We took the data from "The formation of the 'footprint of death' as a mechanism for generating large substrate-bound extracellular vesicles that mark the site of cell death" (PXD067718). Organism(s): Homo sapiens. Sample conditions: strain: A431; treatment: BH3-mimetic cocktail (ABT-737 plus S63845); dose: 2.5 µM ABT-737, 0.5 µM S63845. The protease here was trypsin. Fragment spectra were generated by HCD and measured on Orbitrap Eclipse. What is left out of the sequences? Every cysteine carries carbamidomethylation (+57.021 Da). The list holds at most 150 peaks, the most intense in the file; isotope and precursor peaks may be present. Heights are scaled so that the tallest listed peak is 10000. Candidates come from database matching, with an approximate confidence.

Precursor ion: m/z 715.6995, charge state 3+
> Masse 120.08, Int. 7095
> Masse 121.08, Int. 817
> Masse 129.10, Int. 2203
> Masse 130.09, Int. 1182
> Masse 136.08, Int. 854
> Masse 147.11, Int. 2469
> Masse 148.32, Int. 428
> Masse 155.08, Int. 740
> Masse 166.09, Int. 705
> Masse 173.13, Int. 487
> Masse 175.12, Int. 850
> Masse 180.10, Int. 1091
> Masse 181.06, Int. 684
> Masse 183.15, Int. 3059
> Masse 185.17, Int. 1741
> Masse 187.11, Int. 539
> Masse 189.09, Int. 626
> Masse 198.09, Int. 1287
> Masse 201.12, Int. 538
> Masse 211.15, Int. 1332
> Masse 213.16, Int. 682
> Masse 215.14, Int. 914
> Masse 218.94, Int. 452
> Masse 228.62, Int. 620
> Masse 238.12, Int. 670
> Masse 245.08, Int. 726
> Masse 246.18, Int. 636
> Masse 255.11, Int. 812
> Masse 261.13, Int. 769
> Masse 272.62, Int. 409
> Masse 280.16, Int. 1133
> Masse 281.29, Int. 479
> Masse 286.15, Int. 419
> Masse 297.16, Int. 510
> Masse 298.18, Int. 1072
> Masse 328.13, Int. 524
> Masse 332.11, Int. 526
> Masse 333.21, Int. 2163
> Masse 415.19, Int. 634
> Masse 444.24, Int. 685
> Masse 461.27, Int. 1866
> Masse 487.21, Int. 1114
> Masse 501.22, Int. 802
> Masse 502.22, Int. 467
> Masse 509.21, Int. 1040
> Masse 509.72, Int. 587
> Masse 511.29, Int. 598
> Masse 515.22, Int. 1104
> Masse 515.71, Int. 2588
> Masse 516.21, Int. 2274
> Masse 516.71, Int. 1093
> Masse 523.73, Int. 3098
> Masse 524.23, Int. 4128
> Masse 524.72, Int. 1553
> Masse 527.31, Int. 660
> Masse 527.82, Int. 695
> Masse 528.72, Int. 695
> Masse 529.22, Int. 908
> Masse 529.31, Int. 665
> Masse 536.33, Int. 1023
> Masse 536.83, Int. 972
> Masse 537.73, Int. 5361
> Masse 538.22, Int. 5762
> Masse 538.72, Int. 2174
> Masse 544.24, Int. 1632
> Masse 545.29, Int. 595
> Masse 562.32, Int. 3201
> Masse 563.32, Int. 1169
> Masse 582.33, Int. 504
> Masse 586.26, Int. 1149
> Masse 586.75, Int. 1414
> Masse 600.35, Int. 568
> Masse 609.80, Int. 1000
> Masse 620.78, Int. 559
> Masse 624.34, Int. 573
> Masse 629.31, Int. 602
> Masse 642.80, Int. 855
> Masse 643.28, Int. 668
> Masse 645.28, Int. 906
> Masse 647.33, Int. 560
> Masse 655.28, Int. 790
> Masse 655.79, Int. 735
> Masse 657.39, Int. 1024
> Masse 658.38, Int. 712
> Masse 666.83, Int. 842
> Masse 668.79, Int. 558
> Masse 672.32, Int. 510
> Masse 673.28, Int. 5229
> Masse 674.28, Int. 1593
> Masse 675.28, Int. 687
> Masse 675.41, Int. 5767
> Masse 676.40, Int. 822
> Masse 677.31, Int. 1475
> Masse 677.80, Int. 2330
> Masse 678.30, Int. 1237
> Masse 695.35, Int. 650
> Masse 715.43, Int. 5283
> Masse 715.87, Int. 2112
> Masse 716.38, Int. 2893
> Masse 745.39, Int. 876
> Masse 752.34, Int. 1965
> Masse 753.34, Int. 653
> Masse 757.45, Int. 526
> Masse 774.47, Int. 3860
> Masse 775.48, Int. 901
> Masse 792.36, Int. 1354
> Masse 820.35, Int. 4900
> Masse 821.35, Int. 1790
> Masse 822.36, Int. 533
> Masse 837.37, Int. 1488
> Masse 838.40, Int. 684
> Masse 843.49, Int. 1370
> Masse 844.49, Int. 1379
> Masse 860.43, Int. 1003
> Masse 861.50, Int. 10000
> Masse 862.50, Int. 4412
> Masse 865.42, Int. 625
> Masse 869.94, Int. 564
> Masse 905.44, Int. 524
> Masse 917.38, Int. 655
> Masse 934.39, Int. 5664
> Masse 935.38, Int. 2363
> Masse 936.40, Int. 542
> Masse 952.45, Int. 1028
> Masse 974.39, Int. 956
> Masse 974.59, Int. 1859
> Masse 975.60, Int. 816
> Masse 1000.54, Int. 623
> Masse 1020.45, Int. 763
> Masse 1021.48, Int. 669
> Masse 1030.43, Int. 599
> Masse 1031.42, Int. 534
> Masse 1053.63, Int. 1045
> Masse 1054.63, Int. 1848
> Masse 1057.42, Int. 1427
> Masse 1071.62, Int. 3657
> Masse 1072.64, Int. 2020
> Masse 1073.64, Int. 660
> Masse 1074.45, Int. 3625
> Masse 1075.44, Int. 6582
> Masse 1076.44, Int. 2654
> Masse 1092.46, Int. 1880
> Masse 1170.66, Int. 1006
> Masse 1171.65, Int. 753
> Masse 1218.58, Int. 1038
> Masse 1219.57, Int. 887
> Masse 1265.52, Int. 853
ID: REEEEFNT[Dehydrated]GPLSVLTQSVK, probable, 90%
Elemental formula: C93H149N25O33
Error: +0.8 ppm
Matched intensity: 53%
Protein match: Small nuclear ribonucleoprotein Sm D2 (SNRPD2, P62316)
Protein's organism: Homo sapiens
Order not fixed by the main ion series: R1-E2
Explained peaks: imm(F) at 120.08, imm(F) iso1 at 121.08, y1-H2O at 129.10, y1-NH3 at 130.09, y1 at 147.11, internal-GP at 155.08, internal-LS-CO at 173.13, internal-PL-CO at 183.15, internal-VL-CO at 185.17, internal-SV at 187.11, internal-NT[Dehydrated] at 198.09, internal-LS at 201.12, internal-PL at 211.15, internal-VL at 213.16, internal-LT at 215.14, internal-T[Dehydrated]GP at 238.12, y2 at 246.18, b4^2 at 272.62, internal-PLS-H2O at 280.16, b2 at 286.15, internal-PLS at 298.18, y3 at 333.21, b3 at 415.19, y4-NH3 at 444.24, y4 at 461.27, b8^2 at 509.21, b8^2 iso1 at 509.72, y10-H2O^2 at 527.31, b9-H2O^2 at 528.72, b9-NH3^2 at 529.22, y10^2 at 536.33, y10^2 iso1 at 536.83, b9^2 at 537.73, b4 at 544.24, y5-NH3 at 545.29, y5 at 562.32, y5 iso1 at 563.32, b10^2 at 586.26, b11^2 at 642.80, y6-H2O at 657.39, y6-NH3 at 658.38, b5 at 673.28, b5 iso1 at 674.28, y6 at 675.41, b12-H2O^2 at 677.31, b12-NH3^2 at 677.80, b12-NH3^2 iso1 at 678.30, y7-NH3 at 757.45, y7 at 774.47, y7 iso1 at 775.48, a6 at 792.36, b6 at 820.35, b6 iso1 at 821.35, y8-H2O at 843.49, y8-H2O iso1 at 844.49, y8 at 861.50, y8 iso1 at 862.50, b7 at 934.39, y9 at 974.59, y9 iso1 at 975.60, y10-H2O at 1053.63, b9-NH3 at 1057.42, b9 at 1074.45